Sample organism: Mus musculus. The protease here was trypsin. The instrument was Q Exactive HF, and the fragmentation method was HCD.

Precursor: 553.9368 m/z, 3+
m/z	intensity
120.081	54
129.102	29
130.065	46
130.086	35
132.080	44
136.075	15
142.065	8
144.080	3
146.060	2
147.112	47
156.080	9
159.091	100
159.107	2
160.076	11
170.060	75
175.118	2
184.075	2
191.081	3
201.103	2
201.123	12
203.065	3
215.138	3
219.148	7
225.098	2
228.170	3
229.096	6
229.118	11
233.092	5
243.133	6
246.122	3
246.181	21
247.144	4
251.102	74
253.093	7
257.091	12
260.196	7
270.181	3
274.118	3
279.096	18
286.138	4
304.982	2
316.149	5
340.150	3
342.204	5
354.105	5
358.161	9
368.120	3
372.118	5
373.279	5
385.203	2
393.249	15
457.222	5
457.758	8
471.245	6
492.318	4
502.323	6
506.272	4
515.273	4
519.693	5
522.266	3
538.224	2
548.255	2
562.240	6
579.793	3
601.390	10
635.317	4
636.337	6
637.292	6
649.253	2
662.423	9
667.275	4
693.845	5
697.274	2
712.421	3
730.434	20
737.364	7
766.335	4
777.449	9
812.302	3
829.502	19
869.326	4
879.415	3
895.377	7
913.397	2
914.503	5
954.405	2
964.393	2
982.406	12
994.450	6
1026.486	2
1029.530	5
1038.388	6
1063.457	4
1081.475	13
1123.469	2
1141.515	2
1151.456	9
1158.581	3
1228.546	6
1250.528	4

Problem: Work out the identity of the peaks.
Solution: y1+ 147.112, y2+ 246.181, y3+ 393.249, y4+ 492.318, y6+ 662.423, y7+ 777.449, y8+ 914.503, y8++ 457.758, y9+ 1029.530, y9++ 515.273, y10+ 1158.581, y10++ 579.793, y11++ 636.337, y12++ 693.845, y13++ 737.364, b2+ 274.118, y1-H2O+ 129.102, y1-NH3+ 130.086, y2-H2O+ 228.170, a2+ 246.122, internal GLV 270.181, internal DGL 286.138, internal SDL 316.149, internal DLE-H2O 340.150, internal DLE 358.161, internal DHD 368.120, imm(F) 120.081, imm(W) 159.091

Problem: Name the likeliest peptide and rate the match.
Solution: WSDLEDHDGLVFVK
Reliability: high, 99%
Also possible: none close
Likely co-fragmented peptide: DYVEVELLK, charge 2, m/z 554.30; its peaks: y2+ 260.196, b2+ 279.096, y3+ 373.279, y4+ 502.323, y5+ 601.390, y6+ 730.434, y7+ 829.502